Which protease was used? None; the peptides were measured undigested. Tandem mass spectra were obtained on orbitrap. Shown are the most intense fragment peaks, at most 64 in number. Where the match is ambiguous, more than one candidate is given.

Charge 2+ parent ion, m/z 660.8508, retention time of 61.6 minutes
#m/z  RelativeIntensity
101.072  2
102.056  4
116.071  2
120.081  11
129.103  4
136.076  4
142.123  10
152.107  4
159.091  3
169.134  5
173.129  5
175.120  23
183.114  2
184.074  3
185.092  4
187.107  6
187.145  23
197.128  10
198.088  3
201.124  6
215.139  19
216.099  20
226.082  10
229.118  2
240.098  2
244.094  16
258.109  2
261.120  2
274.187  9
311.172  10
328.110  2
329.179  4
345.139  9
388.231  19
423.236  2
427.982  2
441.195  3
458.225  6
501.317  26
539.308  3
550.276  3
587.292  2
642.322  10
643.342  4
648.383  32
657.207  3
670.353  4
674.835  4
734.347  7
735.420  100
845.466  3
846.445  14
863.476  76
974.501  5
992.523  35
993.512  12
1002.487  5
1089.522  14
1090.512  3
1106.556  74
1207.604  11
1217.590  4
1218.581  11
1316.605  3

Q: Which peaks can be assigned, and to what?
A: 175.120 (y1+ +R) | 274.187 (y2+ +V) | 388.231 (y3+ +N) | 501.317 (y4+ +L) | 648.383 (y5+ +F) | 735.420 (y6+ +S) | 863.476 (y7+ +Q) | 992.523 (y8+ +E) | 1106.556 (y9+ +N) | 1207.604 (y10+ +T) | 215.139 (b2+ +LT) | 329.179 (b3+ +N) | 458.225 (b4+ +E) | 845.466 (y7-H2O+) | 846.445 (y7-NH3+) | 423.236 (y7-H2O++) | 974.501 (y8-H2O+) | 1089.522 (y9-NH3+) | 197.128 (b2-H2O+) | 311.172 (b3-H2O+) | 441.195 (b4-NH3+) | 187.145 (a2+) | 198.088 (int(TN-H2O)) | 216.099 (int(TN)) | 226.082 (int(NE-H2O)) | 240.098 (int(EQ-H2O)) | 244.094 (int(NE)) | 258.109 (int(EQ)) | 345.139 (int(TNE)) | 101.072 (immonium Q) | 102.056 (immonium E) | 120.081 (immonium F)

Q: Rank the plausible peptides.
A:
1. LTNEQSFLNVR, probability 99%

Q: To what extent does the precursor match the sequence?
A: A theoretical m/z of 660.8490 puts the error at +2.8 ppm.

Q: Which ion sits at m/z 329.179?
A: The peak at m/z 329.179 is assigned to b3+, which represents the first 3 residues (LTN), charge 1+.